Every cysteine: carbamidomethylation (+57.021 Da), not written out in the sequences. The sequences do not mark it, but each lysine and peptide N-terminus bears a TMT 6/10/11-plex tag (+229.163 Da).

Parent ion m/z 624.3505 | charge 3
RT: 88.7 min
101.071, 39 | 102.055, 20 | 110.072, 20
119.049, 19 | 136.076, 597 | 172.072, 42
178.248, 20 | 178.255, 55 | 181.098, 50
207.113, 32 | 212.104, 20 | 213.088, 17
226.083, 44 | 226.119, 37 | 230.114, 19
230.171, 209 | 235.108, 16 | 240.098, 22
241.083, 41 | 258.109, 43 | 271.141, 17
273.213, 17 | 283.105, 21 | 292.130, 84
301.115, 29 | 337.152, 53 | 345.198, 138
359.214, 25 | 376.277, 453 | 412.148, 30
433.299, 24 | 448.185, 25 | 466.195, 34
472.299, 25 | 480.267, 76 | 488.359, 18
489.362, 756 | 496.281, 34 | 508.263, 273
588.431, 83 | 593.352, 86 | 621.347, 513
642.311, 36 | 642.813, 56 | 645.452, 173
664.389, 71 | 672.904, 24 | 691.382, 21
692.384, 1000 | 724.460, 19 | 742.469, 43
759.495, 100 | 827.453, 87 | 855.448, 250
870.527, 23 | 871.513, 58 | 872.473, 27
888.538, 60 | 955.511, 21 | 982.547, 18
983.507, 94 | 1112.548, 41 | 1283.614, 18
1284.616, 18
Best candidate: DYLAYQENGVLK [0.99]
PTMs: only the fixed ones | Monoisotopic mass: 1870.0242 Da | Share of listed intensity explained: 87% | Bonds covered: 11 of 11 | Organism: Desulfitobacterium hafniense | Neutral mass: 1870.030 Da
Marked peaks:
101.071, 39 immonium Q | 102.055, 20 immonium E | 110.072, 20 n/a
119.049, 19 n/a | 136.076, 597 immonium Y | 172.072, 42 internal NG
178.248, 20 n/a | 178.255, 55 n/a | 181.098, 50 n/a
207.113, 32 internal AY-CO | 212.104, 20 n/a | 213.088, 17 n/a
226.083, 44 n/a | 226.119, 37 n/a | 230.114, 19 internal QE-CO
230.171, 209 whole tag | 235.108, 16 internal AY | 240.098, 22 internal QE-H2O
241.083, 41 n/a | 258.109, 43 internal QE | 271.141, 17 internal NGV
273.213, 17 n/a | 283.105, 21 internal ENG-H2O | 292.130, 84 internal YQ
301.115, 29 internal ENG | 337.152, 53 n/a | 345.198, 138 b(1)
359.214, 25 n/a | 376.277, 453 y(1) | 412.148, 30 n/a
433.299, 24 n/a | 448.185, 25 n/a | 466.195, 34 n/a
472.299, 25 n/a | 480.267, 76 a(2) | 488.359, 18 n/a
489.362, 756 y(2) | 496.281, 34 n/a | 508.263, 273 b(2)
588.431, 83 y(3) | 593.352, 86 a(3) | 621.347, 513 b(3)
642.311, 36 n/a | 642.813, 56 n/a | 645.452, 173 y(4)
664.389, 71 a(4) | 672.904, 24 n/a | 691.382, 21 n/a
692.384, 1000 b(4) | 724.460, 19 n/a | 742.469, 43 y(5)-NH3
759.495, 100 y(5) | 827.453, 87 a(5) | 855.448, 250 b(5)
870.527, 23 y(6)-H2O | 871.513, 58 y(6)-NH3 | 872.473, 27 n/a
888.538, 60 y(6) | 955.511, 21 a(6) | 982.547, 18 n/a
983.507, 94 b(6) | 1112.548, 41 b(7) | 1283.614, 18 b(9)
1284.616, 18 b(9) isotope

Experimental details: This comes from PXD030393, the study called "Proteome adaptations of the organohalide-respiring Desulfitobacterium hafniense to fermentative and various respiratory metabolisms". The analysed material came from Desulfitobacterium hafniense DCB-2. Conditions of this sample: strain: DCB-2; material: cells; extract: OFF-Gel peptide fraction; fraction: 01. Enzyme: trypsin. Precursors were fragmented using HCD; instrument: Orbitrap Fusion Lumos.